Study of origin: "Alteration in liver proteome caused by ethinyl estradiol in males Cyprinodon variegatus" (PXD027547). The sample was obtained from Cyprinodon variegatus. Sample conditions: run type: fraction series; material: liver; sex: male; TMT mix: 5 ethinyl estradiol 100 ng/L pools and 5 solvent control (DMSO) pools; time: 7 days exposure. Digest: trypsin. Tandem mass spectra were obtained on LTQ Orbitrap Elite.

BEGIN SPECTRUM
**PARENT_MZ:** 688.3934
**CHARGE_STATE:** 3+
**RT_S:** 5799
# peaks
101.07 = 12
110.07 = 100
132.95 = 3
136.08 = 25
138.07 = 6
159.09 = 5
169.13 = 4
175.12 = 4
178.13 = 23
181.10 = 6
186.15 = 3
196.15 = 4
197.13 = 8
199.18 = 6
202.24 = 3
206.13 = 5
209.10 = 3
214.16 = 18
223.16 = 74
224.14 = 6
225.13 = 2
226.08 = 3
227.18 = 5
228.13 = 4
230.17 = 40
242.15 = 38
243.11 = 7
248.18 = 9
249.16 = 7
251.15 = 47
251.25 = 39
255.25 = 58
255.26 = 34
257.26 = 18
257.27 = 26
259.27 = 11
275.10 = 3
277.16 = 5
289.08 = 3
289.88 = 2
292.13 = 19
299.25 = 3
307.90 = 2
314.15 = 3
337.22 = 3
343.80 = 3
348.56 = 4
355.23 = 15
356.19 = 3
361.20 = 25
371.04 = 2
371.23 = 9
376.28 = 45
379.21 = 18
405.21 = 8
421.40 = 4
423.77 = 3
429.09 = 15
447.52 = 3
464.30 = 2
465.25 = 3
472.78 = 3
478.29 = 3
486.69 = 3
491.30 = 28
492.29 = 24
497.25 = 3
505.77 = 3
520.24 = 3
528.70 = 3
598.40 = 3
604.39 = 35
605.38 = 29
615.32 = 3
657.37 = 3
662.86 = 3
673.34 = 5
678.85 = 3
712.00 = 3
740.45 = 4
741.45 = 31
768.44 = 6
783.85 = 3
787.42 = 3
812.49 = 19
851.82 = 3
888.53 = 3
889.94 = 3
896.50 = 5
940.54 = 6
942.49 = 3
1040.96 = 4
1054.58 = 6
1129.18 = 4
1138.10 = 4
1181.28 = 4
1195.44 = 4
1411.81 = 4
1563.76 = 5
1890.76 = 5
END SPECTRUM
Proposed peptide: HLQIIYQINQAHLDK[+229.1629] - 99%
Modifications: a TMT 6/10/11-plex tag on K15
Molecular formula: C91[13C]4H152N25[15N]O25
Calculated mass: 2062.1526 Da
Intensity explained: 63%
From protein: Alpha-1,4 glucan phosphorylase (A0A3Q2CIL7)
Residues: 443-457
Taxon: Cyprinodon variegatus
Marked peaks: 101.07 imm(Q); 110.07 imm(H); 136.08 imm(Y); 199.18 int. II-CO; 209.10 int. AH; 214.16 int. LQ-CO; 223.16 a2; 227.18 int. II; 228.13 int. IN; 230.17 whole tag; 242.15 int. LQ; 243.11 int. NQ; 249.16 int. IY-CO; 251.15 b2; 277.16 int. IY; 292.13 int. YQ; 314.15 int. NQA; 355.23 int. LQI; 356.19 int. QIN; 361.20 b3-H2O; 371.23 y4^2; 376.28 y1; 379.21 b3; 405.21 int. IYQ; 464.30 a4; 491.30 y2; 492.29 b4; 604.39 y3; 605.38 b5; 740.45 a6; 741.45 y4; 768.44 b6; 812.49 y5; 896.50 b7; 940.54 y6; 1054.58 y7